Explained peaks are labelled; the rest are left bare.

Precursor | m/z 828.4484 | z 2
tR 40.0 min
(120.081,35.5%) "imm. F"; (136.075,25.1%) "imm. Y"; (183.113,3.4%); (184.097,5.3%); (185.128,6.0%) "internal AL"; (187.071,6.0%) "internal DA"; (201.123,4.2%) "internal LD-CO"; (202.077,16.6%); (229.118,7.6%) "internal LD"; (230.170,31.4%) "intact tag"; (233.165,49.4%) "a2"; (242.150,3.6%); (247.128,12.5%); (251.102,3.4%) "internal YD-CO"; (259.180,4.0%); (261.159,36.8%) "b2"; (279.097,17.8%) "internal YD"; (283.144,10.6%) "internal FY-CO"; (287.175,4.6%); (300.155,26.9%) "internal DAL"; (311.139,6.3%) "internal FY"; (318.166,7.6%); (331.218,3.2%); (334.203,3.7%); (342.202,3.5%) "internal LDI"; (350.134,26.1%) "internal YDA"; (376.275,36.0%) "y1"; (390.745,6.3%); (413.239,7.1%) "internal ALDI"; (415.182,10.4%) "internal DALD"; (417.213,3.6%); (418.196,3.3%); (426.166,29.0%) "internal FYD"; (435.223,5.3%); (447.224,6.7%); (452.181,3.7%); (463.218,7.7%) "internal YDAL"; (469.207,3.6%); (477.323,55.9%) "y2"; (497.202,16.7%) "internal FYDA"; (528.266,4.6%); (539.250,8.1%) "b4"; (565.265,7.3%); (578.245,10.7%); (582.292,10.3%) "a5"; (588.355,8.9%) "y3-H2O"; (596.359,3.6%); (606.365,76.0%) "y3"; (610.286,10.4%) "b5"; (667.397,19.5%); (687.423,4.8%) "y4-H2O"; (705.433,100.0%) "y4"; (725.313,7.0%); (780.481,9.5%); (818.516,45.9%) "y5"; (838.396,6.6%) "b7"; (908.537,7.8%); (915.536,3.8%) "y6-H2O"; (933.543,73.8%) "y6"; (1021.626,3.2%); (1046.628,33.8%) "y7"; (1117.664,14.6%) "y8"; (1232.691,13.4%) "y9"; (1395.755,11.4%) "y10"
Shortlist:
1) IFYDALDIVETK(+229.16) - 0.90
Molecular formula: C75[13C]4H123N14[15N]O23
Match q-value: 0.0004
Precursor neutral mass: 1654.882 Da
Residues the ladder does not order: I1-F2

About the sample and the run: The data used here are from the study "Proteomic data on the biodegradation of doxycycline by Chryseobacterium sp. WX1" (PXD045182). Taxon: Chryseobacterium sp. P567. Conditions of this sample: strain: WX1; material: cells; time: 24 h; medium: doxycycline degradation medium. Proteolysis was carried out with trypsin. Instrument: Orbitrap Exploris 480, HCD.